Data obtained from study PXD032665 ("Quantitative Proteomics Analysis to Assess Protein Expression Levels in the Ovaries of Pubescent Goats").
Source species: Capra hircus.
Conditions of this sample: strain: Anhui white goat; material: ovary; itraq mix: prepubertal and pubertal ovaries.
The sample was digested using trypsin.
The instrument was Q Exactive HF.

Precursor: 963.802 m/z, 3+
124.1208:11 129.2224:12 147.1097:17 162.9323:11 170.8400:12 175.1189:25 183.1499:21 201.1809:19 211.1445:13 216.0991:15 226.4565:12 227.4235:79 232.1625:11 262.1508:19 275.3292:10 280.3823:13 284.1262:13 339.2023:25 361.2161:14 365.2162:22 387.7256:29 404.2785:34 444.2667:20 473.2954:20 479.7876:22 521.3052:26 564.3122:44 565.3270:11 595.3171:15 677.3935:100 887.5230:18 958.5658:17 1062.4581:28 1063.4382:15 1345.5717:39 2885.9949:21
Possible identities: {"[iTRAQ8plex]-VC[Carbamidomethyl]LPLATAAGANTPADC[Carbamidomethyl]C[Carbamidomethyl]FSFVSR": "90%"}
PTMs: an iTRAQ 8-plex tag on the N-terminus, carbamidomethylation on C2, carbamidomethylation on C17 and carbamidomethylation on C18
Chemical formula: C117[13C]7H197N34[15N]O38S3
Monoisotopic mass: 2888.3926 Da
Share of listed intensity explained: 48%
Observed mass: 2888.384 Da
Ion assignments: y1 (175.1189), int. LP-CO (183.1499), int. LP (211.1445), int. NT (216.0991), y2 (262.1508), y3 (361.2161), b1 (404.2785), b2 (564.3122), y5 (595.3171), b3 (677.3935), b5 (887.5230), b6 (958.5658), y8 (1062.4581), y11 (1345.5717)